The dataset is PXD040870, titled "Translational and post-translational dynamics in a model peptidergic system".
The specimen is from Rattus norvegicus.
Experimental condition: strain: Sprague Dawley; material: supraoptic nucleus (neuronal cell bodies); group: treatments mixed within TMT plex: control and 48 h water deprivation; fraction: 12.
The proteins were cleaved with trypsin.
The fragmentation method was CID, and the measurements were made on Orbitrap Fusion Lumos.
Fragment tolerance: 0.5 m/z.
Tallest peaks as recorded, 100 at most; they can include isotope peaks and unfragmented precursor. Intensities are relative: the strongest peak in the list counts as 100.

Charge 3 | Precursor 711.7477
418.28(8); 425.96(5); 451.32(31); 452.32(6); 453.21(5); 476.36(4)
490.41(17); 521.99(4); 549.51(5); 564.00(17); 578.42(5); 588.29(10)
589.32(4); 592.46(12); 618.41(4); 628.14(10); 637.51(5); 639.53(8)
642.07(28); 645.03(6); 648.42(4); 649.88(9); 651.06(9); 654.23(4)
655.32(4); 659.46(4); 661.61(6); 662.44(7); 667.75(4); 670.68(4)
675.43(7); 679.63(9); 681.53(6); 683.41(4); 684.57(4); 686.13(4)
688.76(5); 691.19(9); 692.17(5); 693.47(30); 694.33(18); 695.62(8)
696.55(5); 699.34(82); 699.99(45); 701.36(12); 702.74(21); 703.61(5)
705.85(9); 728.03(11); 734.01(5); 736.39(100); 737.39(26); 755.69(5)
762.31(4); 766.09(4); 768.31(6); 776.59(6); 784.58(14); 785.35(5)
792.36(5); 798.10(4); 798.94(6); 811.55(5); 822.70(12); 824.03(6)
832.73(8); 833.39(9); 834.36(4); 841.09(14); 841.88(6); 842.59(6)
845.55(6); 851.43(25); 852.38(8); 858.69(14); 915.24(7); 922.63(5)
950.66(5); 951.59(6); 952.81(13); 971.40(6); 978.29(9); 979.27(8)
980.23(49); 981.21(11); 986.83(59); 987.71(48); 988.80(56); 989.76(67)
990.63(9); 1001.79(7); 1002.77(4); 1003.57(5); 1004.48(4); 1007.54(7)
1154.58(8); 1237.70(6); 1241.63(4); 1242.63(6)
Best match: (+304.21)-LK(+304.21)EFGVN(+0.98)GLIYDR (confidence 98%)
Modifications: a TMTpro tag on the N-terminus, a TMTpro tag on K2 and deamidation on N7
Formula: C86[13C]14H159N19[15N]4O27
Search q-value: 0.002
Measured neutral mass: 2132.221 Da
Residues the ladder does not order: K2-E3, Y11-D12
Fragment matches: 736.39 -> y6, 851.43 -> y7, 1007.54 -> y9, 1154.58 -> y10, 858.69 -> y12++, 418.28 -> b1, 490.41 -> b3++, 564.00 -> b4++, 592.46 -> b5++, 642.07 -> b6++, 699.34 -> b7++, 728.03 -> b8++, 784.58 -> b9++, 841.09 -> b10++, 980.23 -> b12++, 822.70 -> a2, 705.85 -> precursor-H2O+++, 737.39 -> y6 13C, 852.38 -> y7 13C